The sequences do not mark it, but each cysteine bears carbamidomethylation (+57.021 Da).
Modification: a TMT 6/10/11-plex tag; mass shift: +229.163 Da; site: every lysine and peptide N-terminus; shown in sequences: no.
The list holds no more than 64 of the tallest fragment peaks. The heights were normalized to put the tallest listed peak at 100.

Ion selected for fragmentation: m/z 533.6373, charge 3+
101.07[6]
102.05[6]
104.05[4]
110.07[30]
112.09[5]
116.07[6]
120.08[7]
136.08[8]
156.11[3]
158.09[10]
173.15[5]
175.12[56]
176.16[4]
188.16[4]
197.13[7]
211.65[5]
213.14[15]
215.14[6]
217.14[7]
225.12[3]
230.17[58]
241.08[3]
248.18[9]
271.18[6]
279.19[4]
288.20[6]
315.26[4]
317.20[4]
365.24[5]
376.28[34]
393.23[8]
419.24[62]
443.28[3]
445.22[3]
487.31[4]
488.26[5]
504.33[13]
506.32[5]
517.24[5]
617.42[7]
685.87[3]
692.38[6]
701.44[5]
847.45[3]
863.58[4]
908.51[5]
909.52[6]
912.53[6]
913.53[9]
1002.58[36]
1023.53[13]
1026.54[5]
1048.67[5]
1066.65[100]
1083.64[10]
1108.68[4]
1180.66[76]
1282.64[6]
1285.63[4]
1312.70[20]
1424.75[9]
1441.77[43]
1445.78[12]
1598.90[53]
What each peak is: 175.12 y1 +R; 288.20 y2 +I; 419.24 y3 +M; 393.23 b1 +Y; 506.32 b2 +L; 863.58 b3 +K; 1180.66 b6 +SDN[Deamidated]; 158.09 y1-NH3; 271.18 y2-NH3; 517.24 y4-NH3; 365.24 a1; 1598.90 p; 104.05 immonium M; 112.09 immonium R-NH3; 136.08 immonium Y; 230.17 whole tag
Interpretation: YLKSDN[Deamidated]MIR
Confidence: 99%
Alternatives: none
Calculated monoisotopic mass: 1597.8904 Da
Mass error: -0.2 ppm
Share of listed intensity explained: 42%
Taxon: Homo sapiens
Residues whose order the peaks leave open: S4-N6

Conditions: The sample was prepared from Homo sapiens. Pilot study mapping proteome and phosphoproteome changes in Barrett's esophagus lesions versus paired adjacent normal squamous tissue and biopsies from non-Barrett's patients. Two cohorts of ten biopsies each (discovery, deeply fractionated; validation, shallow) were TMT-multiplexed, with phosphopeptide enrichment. Sample conditions: material: esophageal biopsy; multiplexed: Barrett's esophagus, paired adjacent normal and non-Barrett's control biopsies. The proteins underwent trypsin digestion. MS used: Q Exactive HF-X. Where isotope peaks gave a fragment's charge, it was converted to its singly charged m/z.